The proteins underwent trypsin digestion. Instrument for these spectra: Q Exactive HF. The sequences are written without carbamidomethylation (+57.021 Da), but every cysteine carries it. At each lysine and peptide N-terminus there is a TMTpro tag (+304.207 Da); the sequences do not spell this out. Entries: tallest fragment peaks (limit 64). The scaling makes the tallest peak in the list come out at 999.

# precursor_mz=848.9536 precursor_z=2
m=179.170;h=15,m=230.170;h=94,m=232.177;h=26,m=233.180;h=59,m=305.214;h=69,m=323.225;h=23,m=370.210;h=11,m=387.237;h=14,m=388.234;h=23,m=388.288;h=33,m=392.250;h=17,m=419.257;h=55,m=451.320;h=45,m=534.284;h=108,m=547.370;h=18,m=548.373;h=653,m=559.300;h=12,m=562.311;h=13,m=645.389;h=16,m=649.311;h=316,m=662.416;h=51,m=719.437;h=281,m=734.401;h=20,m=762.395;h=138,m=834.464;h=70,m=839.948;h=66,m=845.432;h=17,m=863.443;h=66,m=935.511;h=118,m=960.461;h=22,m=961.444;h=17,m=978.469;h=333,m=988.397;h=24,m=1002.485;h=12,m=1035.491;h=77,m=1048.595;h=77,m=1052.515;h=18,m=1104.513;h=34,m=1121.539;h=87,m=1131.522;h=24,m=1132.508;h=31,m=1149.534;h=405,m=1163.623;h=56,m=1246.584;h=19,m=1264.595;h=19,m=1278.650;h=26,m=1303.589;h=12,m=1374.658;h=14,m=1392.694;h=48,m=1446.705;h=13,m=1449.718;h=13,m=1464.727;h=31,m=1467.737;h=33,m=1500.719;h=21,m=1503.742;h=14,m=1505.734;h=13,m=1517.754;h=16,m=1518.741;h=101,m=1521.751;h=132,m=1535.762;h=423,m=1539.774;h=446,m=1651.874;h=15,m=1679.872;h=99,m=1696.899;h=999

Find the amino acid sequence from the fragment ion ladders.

Precursor: m/z 848.9536; charge: 2+; neutral mass: 1695.893 Da.

y-ion ladder, read starting at the C-terminus, from H2O plus a proton (19.018):
y1 451.320: +432.302 = K(+304.21)
y2 548.373: +97.053 = P
y3 662.416: +114.043 = N
y4 719.437: +57.021 = G
y5 834.464: +115.027 = D
y6 935.511: +101.047 = T
y7 1048.595: +113.084 = L/I
y8 1163.623: +115.028 = D
y9 1278.650: +115.027 = D
End of the y ladder to MH+: 418.25 = N with the terminal +304.21

b ions: N-terminus first, starting mass one proton (1.007):
b1 419.257: +418.250 = N with the terminal +304.21
b2 534.284: +115.027 = D
b3 649.311: +115.027 = D
b4 762.395: +113.084 = L/I
b5 863.443: +101.048 = T
b6 978.469: +115.026 = D
b7 1035.491: +57.022 = G
b8 1149.534: +114.043 = N
b9 1246.584: +97.050 = P
Subtracting water and the last b ion from MH+: 432.31 = K(+304.21)

Spectrum assigned to NDDITDGNPK (calc. 1695.892 Da). The mass differences alone cannot distinguish L from I.

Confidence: 99%
Peak annotations:
- 451.320: y1
- 548.373: y2
- 662.416: y3
- 719.437: y4
- 834.464: y5
- 935.511: y6
- 1048.595: y7
- 1163.623: y8
- 1278.650: y9
- 419.257: b1
- 534.284: b2
- 649.311: b3
- 762.395: b4
- 863.443: b5
- 978.469: b6
- 1035.491: b7
- 1149.534: b8
- 1246.584: b9
- 645.389: y3-17
- 845.432: b5-18
- 960.461: b6-18
- 961.444: b6-17
- 1131.522: b8-18
- 1132.508: b8-17
- 734.401: a4
- 1121.539: a8
- 839.948: precursor-18^2
- 1696.899: precursor
- 305.214: whole tag